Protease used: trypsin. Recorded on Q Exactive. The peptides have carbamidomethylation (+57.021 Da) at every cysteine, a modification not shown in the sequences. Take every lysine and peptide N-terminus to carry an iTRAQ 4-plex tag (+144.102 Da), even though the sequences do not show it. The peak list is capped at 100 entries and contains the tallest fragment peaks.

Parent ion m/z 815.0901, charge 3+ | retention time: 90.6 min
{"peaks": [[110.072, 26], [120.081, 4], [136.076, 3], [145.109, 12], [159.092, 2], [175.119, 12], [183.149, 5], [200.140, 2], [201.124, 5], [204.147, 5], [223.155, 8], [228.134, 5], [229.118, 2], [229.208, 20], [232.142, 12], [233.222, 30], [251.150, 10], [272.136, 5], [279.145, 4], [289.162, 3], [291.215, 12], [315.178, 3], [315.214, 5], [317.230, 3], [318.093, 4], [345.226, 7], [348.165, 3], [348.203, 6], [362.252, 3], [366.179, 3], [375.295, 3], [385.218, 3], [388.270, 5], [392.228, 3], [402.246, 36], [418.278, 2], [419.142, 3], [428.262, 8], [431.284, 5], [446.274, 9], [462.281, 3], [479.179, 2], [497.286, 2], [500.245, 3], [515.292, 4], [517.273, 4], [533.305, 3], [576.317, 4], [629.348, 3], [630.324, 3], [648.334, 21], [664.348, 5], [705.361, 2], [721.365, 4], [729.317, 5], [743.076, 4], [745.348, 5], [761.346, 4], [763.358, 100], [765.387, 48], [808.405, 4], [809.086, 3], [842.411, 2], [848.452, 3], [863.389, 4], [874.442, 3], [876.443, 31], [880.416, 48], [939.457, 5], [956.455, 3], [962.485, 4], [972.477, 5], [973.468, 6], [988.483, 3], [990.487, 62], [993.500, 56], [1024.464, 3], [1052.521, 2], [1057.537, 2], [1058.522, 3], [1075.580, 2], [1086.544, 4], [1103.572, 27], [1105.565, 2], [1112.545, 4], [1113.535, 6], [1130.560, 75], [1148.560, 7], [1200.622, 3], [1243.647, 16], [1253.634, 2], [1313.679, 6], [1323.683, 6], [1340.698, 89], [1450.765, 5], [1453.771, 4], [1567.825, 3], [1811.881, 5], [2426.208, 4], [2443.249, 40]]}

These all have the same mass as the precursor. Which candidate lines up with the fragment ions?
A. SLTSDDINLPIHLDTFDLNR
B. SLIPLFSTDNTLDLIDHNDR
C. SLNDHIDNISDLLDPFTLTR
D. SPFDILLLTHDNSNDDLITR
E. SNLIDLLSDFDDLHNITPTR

SLTSDDINLPIHLDTFDLNR (A).

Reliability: 99%
Annotation:
110.072: imm(H)
120.081: imm(F)
145.109: tag ion
175.119: y1
200.140: internal IN-CO
201.124: internal DI-CO
204.147: a1
223.155: internal IH-CO
228.134: internal IN
229.118: internal DI
232.142: b1
251.150: internal IH
272.136: y2-NH3
289.162: y2
317.230: a2
318.093: internal SDD
345.226: b2
348.203: internal PIH
366.179: internal HLD
385.218: y3-NH3
402.246: y3
418.278: a3
419.142: internal TSDD
428.262: b3-H2O
446.274: b3
479.179: internal DTFD
500.245: y4-NH3
515.292: b4-H2O
517.273: y4
533.305: b4
576.317: internal PIHLD
630.324: b5-H2O
648.334: b5
664.348: y5
745.348: b6-H2O
763.358: b6
765.387: y6
809.086: parent-H2O+++
848.452: a7
863.389: y7-NH3
876.443: b7
880.416: y7
972.477: b8-H2O
973.468: b8-NH3
990.487: b8
993.500: y8
1075.580: a9
1086.544: b9-NH3
1103.572: b9
1112.545: y9-H2O
1113.535: y9-NH3
1130.560: y9
1200.622: b10
1243.647: y10
1340.698: y11
1450.765: b12
1453.771: y12
1567.825: y13
2443.249: parent